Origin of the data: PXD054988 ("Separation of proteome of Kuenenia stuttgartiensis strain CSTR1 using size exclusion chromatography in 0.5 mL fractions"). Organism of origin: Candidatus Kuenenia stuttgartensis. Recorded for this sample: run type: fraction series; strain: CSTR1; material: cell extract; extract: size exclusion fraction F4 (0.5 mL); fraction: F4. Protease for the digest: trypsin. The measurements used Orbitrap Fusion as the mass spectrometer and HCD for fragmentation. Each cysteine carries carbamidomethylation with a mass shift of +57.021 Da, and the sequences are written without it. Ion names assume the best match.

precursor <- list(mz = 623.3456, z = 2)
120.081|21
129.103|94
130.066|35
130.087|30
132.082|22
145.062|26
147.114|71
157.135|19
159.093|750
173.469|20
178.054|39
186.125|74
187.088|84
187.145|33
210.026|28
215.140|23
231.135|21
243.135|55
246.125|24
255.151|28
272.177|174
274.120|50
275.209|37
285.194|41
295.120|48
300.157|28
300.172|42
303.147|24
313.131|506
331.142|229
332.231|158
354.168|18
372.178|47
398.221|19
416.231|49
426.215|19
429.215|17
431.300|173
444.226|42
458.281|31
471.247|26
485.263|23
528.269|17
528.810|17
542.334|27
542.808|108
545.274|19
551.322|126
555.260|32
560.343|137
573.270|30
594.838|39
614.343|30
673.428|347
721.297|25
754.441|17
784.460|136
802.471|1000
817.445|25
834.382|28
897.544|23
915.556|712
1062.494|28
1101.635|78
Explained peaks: y1 +K at 147.114; y2 +K at 275.209; y3 +G at 332.231; y4 +V at 431.300; y5 +E at 560.343; y6 +L at 673.428; y7 +E at 802.471; y8 +I at 915.556; y8++ at 458.281; y9 +W at 1101.635; y9++ at 551.322; y10++ +S at 594.838; b2 +GS at 145.062; b3 +W at 331.142; b4 +I at 444.226; b5 +E at 573.270; y1-H2O at 129.103; y1-NH3 at 130.087; y5-H2O at 542.334; y7-H2O at 784.460; y8-H2O at 897.544; y9-NH3++ at 542.808; b3-H2O at 313.131; b4-H2O at 426.215; b5-H2O at 555.260; a3 at 303.147; a4 at 416.231; a5 at 545.274; parent-H2O++ at 614.343; internal GK at 186.125; internal IE-CO at 215.140; internal IE at 243.135; internal SW-CO at 246.125; internal WI-CO at 272.177; internal SW at 274.120; internal VGK at 285.194; internal WI at 300.172; internal ELE-H2O at 354.168; internal ELE at 372.178; internal WIE at 429.215; internal ELEV at 471.247; internal IELE at 485.263; imm. W at 159.093
Shortlist:
1. GSWIELEVGKK 0.99
Mods: none | Elemental formula: C57H92N14O17 | Protein match: DNA-directed RNA polymerase subunit beta (rpoB, Q1Q128) | Residues: 162-172 | Species: Kuenenia stuttgartiensis | Residues the ladder does not order: none